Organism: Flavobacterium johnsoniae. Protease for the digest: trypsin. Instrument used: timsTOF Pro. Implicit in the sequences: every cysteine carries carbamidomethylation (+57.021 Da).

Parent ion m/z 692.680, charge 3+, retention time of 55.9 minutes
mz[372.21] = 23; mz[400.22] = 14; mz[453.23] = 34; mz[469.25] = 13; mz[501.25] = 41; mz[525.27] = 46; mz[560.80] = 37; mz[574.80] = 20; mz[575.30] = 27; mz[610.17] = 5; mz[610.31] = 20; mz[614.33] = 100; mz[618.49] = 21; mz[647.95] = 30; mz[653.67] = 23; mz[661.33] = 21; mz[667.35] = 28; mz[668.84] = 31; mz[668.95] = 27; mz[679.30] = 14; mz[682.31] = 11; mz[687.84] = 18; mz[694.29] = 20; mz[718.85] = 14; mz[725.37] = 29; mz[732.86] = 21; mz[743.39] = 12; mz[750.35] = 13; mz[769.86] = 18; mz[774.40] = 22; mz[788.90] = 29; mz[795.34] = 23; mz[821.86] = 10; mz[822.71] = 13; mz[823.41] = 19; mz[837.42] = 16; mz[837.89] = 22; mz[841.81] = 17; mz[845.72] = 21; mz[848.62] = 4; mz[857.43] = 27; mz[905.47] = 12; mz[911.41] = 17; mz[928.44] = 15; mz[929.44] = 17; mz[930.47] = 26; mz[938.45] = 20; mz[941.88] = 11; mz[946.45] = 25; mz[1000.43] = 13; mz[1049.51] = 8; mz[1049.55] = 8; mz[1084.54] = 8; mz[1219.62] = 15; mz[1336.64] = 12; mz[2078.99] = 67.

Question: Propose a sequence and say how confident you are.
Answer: IAAFHHDLSGVADQLNPDR (near certain)

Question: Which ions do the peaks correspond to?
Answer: b8++ at 453.23 | y4 at 501.25 | b10++ at 525.27 | b11++ at 574.80 | b11++ 13C at 575.30 | b12++ at 610.31 | y5 at 614.33 | y6-NH3 at 725.37 | y15++ at 837.42 | y7 at 857.43 | b8 at 905.47 | y8-NH3 at 911.41 | y8 at 928.44 | y8 13C at 929.44 | y17++ at 946.45 | b10 at 1049.51 | y10 at 1084.54 | b12 at 1219.62

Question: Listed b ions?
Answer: b8, b10, b11 and b12.

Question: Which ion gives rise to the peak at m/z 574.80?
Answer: The ion observed at m/z 574.80 is b11++. It represents the first 11 residues (IAAFHHDLSGV), charge 2+.

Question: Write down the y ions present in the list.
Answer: y4, y5, y7, y8, y10, y15 and y17.